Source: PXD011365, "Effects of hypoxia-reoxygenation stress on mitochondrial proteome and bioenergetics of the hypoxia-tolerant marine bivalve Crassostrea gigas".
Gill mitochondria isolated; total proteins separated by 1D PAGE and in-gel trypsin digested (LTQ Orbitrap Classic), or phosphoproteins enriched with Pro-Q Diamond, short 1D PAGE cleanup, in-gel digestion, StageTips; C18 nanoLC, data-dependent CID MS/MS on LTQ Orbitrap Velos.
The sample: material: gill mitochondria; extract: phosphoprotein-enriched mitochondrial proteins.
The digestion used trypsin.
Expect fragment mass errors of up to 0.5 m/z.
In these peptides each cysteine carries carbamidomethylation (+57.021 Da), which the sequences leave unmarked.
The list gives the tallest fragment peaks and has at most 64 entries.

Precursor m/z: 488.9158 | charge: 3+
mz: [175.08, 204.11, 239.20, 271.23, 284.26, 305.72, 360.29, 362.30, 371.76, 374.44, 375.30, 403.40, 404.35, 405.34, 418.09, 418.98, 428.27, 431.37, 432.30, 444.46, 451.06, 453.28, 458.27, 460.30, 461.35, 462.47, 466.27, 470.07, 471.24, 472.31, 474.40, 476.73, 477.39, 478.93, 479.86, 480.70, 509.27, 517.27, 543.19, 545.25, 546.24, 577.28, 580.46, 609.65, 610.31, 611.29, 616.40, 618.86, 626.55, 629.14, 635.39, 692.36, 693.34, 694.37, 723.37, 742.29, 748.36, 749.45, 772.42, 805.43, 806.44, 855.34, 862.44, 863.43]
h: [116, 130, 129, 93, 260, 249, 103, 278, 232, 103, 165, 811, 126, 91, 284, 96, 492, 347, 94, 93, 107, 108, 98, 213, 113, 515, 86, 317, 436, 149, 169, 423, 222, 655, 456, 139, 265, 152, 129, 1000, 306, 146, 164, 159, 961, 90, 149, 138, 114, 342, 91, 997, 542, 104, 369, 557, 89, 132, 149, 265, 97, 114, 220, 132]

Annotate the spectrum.
509.27 y4 | 610.31 y5 | 723.37 y6 | 476.73 y8 2+ | 618.86 y11 2+ | 629.14 b6 | 742.29 b7 | 371.76 b7 2+ | 855.34 b8 | 428.27 b8 2+ | 478.93 b9 2+ | 362.30 y6 2+ or y3 | 611.29 y5 M+1

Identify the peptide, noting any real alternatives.
LDGNNDLITFSQK (confidence 99%)